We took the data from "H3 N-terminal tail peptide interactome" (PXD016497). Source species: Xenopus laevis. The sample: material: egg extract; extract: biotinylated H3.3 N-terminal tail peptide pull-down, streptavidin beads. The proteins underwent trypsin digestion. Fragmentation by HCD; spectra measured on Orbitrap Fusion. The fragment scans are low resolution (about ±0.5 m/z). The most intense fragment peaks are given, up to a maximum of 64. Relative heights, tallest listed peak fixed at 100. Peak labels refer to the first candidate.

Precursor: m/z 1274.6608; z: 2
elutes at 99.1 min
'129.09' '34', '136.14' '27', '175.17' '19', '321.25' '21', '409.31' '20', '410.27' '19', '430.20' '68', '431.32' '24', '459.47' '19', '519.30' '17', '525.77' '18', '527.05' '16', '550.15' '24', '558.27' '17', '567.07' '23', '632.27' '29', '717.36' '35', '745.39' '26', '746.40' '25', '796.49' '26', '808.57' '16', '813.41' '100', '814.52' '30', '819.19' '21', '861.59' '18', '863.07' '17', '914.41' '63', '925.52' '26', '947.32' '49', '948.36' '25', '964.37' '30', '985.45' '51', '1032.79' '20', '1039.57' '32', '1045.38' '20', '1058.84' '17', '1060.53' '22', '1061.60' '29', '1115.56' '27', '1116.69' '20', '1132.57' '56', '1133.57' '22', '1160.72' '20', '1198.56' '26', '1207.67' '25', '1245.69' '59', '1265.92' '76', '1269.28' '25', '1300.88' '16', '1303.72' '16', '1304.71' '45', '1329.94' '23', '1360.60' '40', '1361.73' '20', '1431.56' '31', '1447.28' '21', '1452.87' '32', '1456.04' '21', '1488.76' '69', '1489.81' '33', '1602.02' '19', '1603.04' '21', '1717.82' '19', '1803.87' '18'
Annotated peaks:
| m/z | ion |
|---|---|
| 175.17 | y1 |
| 430.20 | y4 |
| 558.27 | y5 |
| 813.41 | y8 |
| 914.41 | y9 |
| 985.45 | y10 |
| 1132.57 | y11 |
| 1245.69 | y12 |
| 1360.60 | y13 |
| 1431.56 | y14 |
| 1488.76 | y15 |
| 1803.87 | y18 |
| 519.30 | b4 |
| 632.27 | b5 |
| 745.39 | b6 |
| 947.32 | b8 |
| 1060.53 | b9 |
| 1303.72 | b12 |
| 1115.56 | y11-17 |
| 1717.82 | b16-18 |
| 717.36 | a6 |
| 1265.92 | parent-18^2+ |
| 431.32 | y4 isotope |
| 814.52 | y8 isotope |
| 948.36 | b8 isotope |
| 1116.69 | y11-17 isotope |
| 1133.57 | y11 isotope |
| 1361.73 | y13 isotope |
| 1489.81 | y15 isotope |
Ranking:
- KQFDLLSDLGADIFATPASQPSAR, probability 0.99
PTMs: none
Elemental formula: C113H178N30O37
Theoretical neutral mass: 2547.2969 Da
Precursor error: +4.0 ppm
Observed mass: 2547.307 Da
Residues the ladder does not order: K1-D4, S7-D8, P17-S19, P21-A23